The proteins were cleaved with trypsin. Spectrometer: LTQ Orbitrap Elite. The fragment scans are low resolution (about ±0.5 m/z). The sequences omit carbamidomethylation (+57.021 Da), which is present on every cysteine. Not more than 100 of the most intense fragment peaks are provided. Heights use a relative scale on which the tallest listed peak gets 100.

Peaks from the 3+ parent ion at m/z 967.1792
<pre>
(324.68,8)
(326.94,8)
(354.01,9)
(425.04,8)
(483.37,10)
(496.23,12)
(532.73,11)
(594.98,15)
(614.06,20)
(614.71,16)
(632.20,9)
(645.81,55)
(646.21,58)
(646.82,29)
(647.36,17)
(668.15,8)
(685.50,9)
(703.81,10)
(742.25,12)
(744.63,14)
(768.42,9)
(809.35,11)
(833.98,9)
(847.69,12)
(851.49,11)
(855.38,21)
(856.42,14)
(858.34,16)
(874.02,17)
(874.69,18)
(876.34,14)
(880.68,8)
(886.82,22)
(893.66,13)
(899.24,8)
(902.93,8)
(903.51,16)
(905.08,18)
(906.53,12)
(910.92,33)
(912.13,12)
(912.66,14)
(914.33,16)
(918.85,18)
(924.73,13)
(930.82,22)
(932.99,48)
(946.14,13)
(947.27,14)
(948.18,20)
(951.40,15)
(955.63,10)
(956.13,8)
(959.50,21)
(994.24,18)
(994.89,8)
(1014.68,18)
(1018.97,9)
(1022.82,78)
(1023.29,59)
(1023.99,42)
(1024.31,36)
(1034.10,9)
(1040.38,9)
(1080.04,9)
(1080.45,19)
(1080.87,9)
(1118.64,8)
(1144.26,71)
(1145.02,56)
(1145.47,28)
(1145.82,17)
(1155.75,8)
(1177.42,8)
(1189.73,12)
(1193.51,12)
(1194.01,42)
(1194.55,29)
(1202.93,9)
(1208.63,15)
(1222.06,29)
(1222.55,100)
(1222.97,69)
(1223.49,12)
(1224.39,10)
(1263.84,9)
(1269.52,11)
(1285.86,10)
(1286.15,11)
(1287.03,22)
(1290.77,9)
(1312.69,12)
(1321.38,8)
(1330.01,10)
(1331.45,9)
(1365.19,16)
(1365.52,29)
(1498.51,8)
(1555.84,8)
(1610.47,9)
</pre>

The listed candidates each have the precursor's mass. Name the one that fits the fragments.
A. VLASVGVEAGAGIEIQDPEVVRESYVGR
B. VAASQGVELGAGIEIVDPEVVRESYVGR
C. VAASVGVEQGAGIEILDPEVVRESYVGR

(B)
A count of matched b and y ions gives 6 for A, 22 for B and 10 for C.

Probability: 99%
What each peak is: 1290.77 is y11+, 646.21 is y11++, 874.02 is y15++, 930.82 is y16++, 994.89 is y18++, 1022.82 is y19++, 1144.26 is y21++, 1194.01 is y22++, 1222.55 is y23++, 1286.15 is y24++, 1330.01 is y25++, 1365.52 is y26++, 910.92 is y26+++, 742.25 is b8+, 855.38 is b9+, 912.66 is b10+, 1040.38 is b12+, 496.23 is b6-H2O+, 809.35 is y14++ or y23-H2O+++, 856.42 is b9+ isotope